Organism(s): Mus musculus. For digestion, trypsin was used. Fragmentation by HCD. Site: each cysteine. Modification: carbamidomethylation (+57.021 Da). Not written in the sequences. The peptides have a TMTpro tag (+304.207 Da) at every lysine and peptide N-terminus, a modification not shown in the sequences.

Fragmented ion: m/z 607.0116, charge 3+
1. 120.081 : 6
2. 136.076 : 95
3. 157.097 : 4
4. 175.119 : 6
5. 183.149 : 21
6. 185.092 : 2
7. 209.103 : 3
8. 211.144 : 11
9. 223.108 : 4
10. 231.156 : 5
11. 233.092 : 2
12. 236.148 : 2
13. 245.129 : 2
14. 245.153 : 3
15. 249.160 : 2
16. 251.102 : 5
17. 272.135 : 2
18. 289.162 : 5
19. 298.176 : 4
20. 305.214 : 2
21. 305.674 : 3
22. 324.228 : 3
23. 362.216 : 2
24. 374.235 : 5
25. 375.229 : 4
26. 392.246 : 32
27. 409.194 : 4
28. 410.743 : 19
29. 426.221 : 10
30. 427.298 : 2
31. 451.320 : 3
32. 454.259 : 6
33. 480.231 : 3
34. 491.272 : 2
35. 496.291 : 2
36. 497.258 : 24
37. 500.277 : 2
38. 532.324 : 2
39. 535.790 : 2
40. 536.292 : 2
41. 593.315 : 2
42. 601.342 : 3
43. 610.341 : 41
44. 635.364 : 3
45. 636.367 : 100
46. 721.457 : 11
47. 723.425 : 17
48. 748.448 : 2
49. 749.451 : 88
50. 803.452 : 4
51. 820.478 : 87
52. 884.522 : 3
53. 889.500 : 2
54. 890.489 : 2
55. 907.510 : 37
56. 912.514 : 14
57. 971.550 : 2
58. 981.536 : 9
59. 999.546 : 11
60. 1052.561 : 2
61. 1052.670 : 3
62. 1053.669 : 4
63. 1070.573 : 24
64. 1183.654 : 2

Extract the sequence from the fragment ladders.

The neutral mass is 1818.013 Da for the 3+ precursor at m/z 607.0116.

y series, read from the C-terminus, starting from water plus a proton (19.018):
y1 175.119: +156.101 = R
y2 289.162: +114.043 = N
y3 426.221: +137.059 = H
y4 497.258: +71.037 = A
y5 610.341: +113.083 = L/I
y6 723.425: +113.084 = L/I
y7 820.478: +97.053 = P
y8 907.510: +87.032 = S
y9 1070.573: +163.063 = Y
y10 1183.654: +113.081 = L/I
Step from the final y ion to the whole peptide (MH+): 635.37 = an unresolved gap

b ions read from the N-terminal end; the starting point is a proton (1.007):
b1 392.246: +391.239 = S with the terminal +304.21
b3 636.367: +244.121 = a gap (could be F + P, or L/I + M, in either order)
b4 749.451: +113.084 = L/I
b5 912.514: +163.063 = Y
b6 999.546: +87.032 = S

That gives S[gap 244.121]LYSPLLAHNR; these steps do not settle the rest. Mass does not tell L from I, so L stands for either.

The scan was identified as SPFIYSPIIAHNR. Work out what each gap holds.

Gap 244.121 -> PF (244.121)
Peptide mass: 1818.011 Da (calculated).

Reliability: very high
Labelled peaks: b3 = 636.37 | imm Y = 136.08 | b4 = 749.45 | y7 = 820.48 | y5 = 610.34 | y8 = 907.51 | b1 = 392.25 | y4 = 497.26 | y9 = 1070.57 | int PI-CO = 183.15 | y7^2 = 410.74 | y6 = 723.43 | b5 = 912.51 | a4 = 721.46 | b6 = 999.55 | int PI = 211.14 | y3 = 426.22 | b6-H2O = 981.54 | y1 = 175.12 | y8^2 = 454.26 | imm F = 120.08 | int YS = 251.10 | y2 = 289.16 | y7-NH3 = 803.45 | int YS-CO = 223.11 | int SPI = 298.18 | y3-NH3 = 409.19 | int SP-CO = 157.10 | y5^2 = 305.67 | int AH = 209.10 | y4-NH3 = 480.23 | int PII = 324.23 | a5 = 884.52 | y10 = 1183.65 | int SP = 185.09 | y5-NH3 = 593.32 | intact tag = 305.21 | y8-NH3 = 890.49 | y9-H2O = 1052.56 | y2-NH3 = 272.14 | int PF = 245.13 | y6^2 = 362.22 | int YS-H2O = 233.09 | y9^2 iso1 = 536.29 | y8-H2O = 889.50 | a6 = 971.55 | y9^2 = 535.79 | int PIIAH = 532.32